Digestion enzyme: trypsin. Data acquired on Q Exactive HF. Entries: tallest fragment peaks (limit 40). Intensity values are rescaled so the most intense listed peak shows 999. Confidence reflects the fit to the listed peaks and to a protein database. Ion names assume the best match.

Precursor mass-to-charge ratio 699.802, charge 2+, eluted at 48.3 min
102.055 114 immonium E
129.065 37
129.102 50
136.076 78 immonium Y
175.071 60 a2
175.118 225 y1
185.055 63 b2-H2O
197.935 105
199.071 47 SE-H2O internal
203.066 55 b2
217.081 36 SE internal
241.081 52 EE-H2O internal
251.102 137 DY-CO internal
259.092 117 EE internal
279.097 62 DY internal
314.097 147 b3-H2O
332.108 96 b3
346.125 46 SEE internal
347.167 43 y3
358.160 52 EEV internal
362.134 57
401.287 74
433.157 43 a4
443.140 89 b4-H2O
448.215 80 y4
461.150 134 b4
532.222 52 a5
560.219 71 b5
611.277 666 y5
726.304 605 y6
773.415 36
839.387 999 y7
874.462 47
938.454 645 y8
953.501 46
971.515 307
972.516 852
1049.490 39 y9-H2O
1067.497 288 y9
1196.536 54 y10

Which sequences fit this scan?
N(+0.98)SEEVIDYTGDR (98%)